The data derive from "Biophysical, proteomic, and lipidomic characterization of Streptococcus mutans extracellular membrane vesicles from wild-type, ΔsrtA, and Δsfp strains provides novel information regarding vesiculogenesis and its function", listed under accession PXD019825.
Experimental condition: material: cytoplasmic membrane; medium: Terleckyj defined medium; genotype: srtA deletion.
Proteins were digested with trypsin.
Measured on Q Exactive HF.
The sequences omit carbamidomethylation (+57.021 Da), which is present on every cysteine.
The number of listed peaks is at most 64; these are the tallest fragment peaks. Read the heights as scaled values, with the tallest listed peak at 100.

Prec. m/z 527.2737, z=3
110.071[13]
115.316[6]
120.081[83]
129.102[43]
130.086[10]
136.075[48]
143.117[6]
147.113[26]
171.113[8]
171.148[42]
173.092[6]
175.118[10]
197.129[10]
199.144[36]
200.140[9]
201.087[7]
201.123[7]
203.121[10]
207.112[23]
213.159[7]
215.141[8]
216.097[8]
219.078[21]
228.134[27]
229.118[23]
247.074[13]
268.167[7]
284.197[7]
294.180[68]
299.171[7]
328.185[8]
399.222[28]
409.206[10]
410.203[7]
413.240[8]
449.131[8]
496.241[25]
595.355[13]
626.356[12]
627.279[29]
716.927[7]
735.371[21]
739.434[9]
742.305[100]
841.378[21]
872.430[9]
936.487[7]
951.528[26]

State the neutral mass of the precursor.
The calculation (m/z − 1.00728) × 3 returns 1578.799 Da.

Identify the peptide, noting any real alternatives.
{"VVEALNLVDMSDFK": 0.99}

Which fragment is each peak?
y6	742.305
immonium F	120.081
y2	294.180
y1-H2O	129.102
a2	171.148
b2	199.144
y5	627.279
b4	399.222
int(LN)	228.134
y1	147.113
y4	496.241
int(VE)	229.118
int(MS)	219.078
y7	841.378
int(DM)	247.074
b6	626.356
y3	409.206
y1-NH3	130.086
b7	739.434
int(LN-CO)	200.140
int(VEAL)	413.240
b3	328.185
int(DMSD)	449.131
int(VE-CO)	201.123
int(ALN)	299.171
int(LV)	213.159
int(EA)	201.087
int(EA-CO)	173.092